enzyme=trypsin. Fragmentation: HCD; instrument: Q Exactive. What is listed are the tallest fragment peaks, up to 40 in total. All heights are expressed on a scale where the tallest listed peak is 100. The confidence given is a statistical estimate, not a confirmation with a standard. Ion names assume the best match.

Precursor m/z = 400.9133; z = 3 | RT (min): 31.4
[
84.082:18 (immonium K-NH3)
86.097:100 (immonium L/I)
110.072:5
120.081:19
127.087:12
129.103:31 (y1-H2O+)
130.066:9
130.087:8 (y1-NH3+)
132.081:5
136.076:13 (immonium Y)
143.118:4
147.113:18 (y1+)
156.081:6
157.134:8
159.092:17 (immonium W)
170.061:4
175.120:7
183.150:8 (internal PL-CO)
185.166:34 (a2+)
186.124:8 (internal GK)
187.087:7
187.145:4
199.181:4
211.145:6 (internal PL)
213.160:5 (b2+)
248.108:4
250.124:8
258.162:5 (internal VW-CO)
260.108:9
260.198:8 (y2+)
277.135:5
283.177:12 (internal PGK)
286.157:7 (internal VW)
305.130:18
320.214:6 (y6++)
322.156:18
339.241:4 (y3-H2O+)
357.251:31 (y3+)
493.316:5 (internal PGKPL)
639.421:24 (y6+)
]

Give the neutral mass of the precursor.
Neutral mass: 1199.718 Da; formula: (m/z − 1.00728) × 3.

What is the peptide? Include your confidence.
1. LVWYPGKPLK: 99%

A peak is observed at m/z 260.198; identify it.
m/z 260.198 is y2+: the last 2 residues (LK), charge 1+.

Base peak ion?
That's immonium L/I at m/z 86.097, in other words the immonium ion of leucine or isoleucine.

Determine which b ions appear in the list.
b2.